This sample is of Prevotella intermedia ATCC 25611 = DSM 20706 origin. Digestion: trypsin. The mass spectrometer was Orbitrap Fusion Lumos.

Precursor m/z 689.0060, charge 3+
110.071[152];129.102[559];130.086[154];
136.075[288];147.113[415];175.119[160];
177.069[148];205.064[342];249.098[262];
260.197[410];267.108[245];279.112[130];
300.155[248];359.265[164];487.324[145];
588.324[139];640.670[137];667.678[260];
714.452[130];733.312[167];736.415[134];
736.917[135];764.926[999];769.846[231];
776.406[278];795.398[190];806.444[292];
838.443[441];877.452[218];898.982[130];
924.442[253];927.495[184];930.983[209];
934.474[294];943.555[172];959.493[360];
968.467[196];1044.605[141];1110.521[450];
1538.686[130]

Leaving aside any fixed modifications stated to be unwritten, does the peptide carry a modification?
Yes, specifically oxidation on M1 and oxidation on M5.

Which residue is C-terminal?
Lysine, K.

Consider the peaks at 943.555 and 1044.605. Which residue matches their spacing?
The gap equals 101.050 and corresponds to threonine (T), which has a residue mass of 101.048.

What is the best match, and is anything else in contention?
{"M[+15.9949]GGQM[+15.9949]GGDRVTTQNLQVLK": "90%"}

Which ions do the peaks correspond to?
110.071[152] [unassigned];129.102[559] [y1-H2O];130.086[154] [y1-NH3];
136.075[288] [unassigned];147.113[415] [y1];175.119[160] [unassigned];
177.069[148] [a2];205.064[342] [b2];249.098[262] [unassigned];
260.197[410] [y2];267.108[245] [unassigned];279.112[130] [unassigned];
300.155[248] [unassigned];359.265[164] [y3];487.324[145] [y4];
588.324[139] [unassigned];640.670[137] [unassigned];667.678[260] [p-CH4SO+++];
714.452[130] [y6];733.312[167] [b14++];736.415[134] [y13++];
736.917[135] [y13++ isotope];764.926[999] [y14++];769.846[231] [unassigned];
776.406[278] [unassigned];795.398[190] [unassigned];806.444[292] [y15-CH4SO++];
838.443[441] [y15++];877.452[218] [unassigned];898.982[130] [y17-CH4SO++];
924.442[253] [unassigned];927.495[184] [y18-CH4SO++];930.983[209] [y17++];
934.474[294] [unassigned];943.555[172] [y8];959.493[360] [y18++];
968.467[196] [unassigned];1044.605[141] [y9];1110.521[450] [unassigned];
1538.686[130] [unassigned]

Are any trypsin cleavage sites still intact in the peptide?
The chain stayed uncut after R9, which makes 1.

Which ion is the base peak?
Assignment for m/z 764.926: y14++, i.e. the last 14 residues (GGDRVTTQNLQVLK), charge 2+.

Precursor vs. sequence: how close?
theoretical_mz=689.0103; error=-6.3 ppm.

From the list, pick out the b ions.
b2 and b14.